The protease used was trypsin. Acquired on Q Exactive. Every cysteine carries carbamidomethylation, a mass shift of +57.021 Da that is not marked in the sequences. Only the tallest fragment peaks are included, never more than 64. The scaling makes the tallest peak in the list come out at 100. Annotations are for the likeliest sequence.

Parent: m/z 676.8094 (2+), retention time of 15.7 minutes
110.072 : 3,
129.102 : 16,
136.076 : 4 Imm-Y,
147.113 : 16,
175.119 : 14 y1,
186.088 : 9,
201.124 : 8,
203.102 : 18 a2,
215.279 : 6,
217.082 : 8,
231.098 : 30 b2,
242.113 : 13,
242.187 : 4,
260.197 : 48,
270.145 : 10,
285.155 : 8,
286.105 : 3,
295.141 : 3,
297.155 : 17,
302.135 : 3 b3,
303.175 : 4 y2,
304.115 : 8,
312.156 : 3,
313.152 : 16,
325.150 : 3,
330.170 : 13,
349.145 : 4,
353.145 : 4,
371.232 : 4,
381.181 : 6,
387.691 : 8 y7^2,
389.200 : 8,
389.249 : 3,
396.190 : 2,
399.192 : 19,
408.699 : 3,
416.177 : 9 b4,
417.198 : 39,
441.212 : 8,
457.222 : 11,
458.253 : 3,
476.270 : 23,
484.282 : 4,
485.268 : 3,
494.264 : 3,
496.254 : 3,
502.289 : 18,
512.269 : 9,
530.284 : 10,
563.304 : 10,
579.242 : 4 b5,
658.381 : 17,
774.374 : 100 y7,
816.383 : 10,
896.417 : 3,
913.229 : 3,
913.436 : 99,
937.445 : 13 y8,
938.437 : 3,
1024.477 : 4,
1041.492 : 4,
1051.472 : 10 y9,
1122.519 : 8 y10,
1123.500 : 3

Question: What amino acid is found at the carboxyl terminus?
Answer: Arginine, symbol R.

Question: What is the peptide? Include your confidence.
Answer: TEANYPTGSEQR, 99%
Looks chimeric with: SGPAQPPQDATER [z=2] - b3 = 242.113, b4 = 313.152, b5 = 441.212, y7 = 816.383, y8 = 913.436, y9 = 1041.492